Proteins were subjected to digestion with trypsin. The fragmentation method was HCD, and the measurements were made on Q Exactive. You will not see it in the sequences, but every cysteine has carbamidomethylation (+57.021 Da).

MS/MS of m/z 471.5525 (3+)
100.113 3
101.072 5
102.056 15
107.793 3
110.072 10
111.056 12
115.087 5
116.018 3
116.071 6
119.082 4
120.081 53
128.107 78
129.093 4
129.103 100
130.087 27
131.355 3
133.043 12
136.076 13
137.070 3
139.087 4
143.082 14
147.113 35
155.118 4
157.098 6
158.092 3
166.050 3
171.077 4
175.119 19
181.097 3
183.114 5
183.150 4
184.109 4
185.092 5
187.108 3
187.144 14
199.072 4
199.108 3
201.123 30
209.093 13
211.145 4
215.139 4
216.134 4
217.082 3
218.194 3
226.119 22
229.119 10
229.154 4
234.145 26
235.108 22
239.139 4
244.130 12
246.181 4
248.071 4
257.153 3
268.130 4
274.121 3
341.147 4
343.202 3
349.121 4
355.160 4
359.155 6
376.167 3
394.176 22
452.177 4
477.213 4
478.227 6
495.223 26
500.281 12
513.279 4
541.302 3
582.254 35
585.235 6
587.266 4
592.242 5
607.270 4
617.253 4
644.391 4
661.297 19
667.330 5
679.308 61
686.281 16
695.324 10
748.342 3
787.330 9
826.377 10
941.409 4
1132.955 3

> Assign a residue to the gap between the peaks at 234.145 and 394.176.
The gap comes to 160.031. The residue that fits is cysteine (C) with carbamidomethylation, residue mass 160.031.

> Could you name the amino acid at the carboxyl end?
Lysine (K)

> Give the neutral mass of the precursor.
Result 1411.636 Da; calc: (m/z − 1.00728) × 3.

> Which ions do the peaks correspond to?
102.056	immonium E
120.081	immonium F
129.103	y1-H2O+
130.087	y1-NH3+
133.043	immonium C(cam)
147.113	y1+
201.123	a2+
216.134	y2-H2O+
229.119	b2+
234.145	y2+
359.155	b6-NH3++
376.167	y3-H2O+
394.176	y3+
477.213	y4-H2O+
495.223	y4+
582.254	y5+
587.266	b5+
661.297	y6-H2O+
679.308	y6+
826.377	y7+
941.409	y8+

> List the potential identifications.
VEDKDFPSTCSK, near certain, 99%

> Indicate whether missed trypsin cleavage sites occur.
1, C-terminal to K4.